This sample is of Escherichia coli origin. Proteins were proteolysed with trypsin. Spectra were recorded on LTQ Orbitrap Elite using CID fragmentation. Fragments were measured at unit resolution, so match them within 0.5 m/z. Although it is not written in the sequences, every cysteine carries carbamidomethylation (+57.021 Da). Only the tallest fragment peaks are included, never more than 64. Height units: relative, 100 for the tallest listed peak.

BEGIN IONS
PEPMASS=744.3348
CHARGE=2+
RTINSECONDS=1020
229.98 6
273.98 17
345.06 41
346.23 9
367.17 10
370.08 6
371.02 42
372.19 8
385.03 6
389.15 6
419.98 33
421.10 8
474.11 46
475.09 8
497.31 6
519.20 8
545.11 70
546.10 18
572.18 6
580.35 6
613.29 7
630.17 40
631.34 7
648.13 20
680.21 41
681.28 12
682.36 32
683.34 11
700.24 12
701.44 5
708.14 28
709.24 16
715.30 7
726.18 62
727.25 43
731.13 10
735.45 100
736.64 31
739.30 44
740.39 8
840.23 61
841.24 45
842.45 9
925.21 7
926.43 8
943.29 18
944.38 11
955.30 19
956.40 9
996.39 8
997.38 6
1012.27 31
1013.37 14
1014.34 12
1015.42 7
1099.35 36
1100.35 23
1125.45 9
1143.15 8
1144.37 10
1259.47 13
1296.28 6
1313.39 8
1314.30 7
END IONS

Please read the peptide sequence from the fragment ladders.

At charge 2+, a precursor m/z of 744.3348 gives a neutral mass of 1486.655 Da.

y ladder, read from the C-terminal end, beginning with water plus a proton (19.018):
y2 273.98: +254.96 = a gap that fits R + V (order open)
y3 345.06: +71.08 = A
y4 474.11: +129.05 = E
y5 545.11: +71.00 = A
y6 682.36: +137.25 = H
y7 739.30: +56.94 = G
y8 840.23: +100.93 = T
y9 955.30: +115.07 = D
y10 1012.27: +56.97 = G
y11 1099.35: +87.08 = S
y12 1259.47: +160.12 = C(+57.02)
What is left from the last y ion to MH+: 228.19 = a gap that fits D + L/I, or E + V, or M + P, or N + N (order open)

In the b series, reading runs from the N-terminus and begins at a proton (1.007):
b? 389.15: +388.14 = an unresolved gap
b? 648.13: +258.98 = a gap that fits C(+57.02) + V, or K/Q + M (order open)
b? 943.29: +295.16 = an unresolved gap
b? 1143.15: +199.86 = a gap that fits A + E, or L/I + S, or T + V (order open)
b? 1313.39: +170.24 = a gap that fits A + V, or G + L/I (order open)
What is left from the last b ion to MH+ less water: 156.26 = R

Given the precursor mass, the b ion at 1313.39 and the y ion at 273.98 break bonds that are 98.70 apart: V

The steps fix {228.19}CSGDTGHAEAVR, where a mass stands for residues that they leave open.

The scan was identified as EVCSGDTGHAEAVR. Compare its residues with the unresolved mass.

The gap of 228.19 is EV, calculated 228.111.
Whole peptide: calculated 1486.647 Da, measured 1486.655.

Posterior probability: 0.99
Peaks accounted for: 273.98 y(2), 345.06 y(3), 474.11 y(4), 545.11 y(5), 682.36 y(6), 739.30 y(7), 370.08 y(7)²⁺, 840.23 y(8), 955.30 y(9), 1012.27 y(10), 1099.35 y(11), 1259.47 y(12), 680.21 y(13)²⁺, 389.15 b(3), 648.13 b(6), 943.29 b(9), 1143.15 b(11), 572.18 b(11)²⁺, 1313.39 b(13), 371.02 b(3)-H2O, 731.13 b(7)-H2O, 925.21 b(9)-H2O, 996.39 b(10)-H2O, 1125.45 b(11)-H2O, 630.17 y(12)²⁺ or b(6)-H2O, 735.45 precursor-H2O²⁺, 372.19 b(3)-H2O M+1, 475.09 y(4) M+1, 546.10 y(5) M+1, 683.34 y(6) M+1, 740.39 y(7) M+1, 944.38 b(9) M+1, 956.40 y(9) M+1, 997.38 b(10)-H2O M+1, 1013.37 y(10) M+1, 1100.35 y(11) M+1, 1314.30 b(13) M+1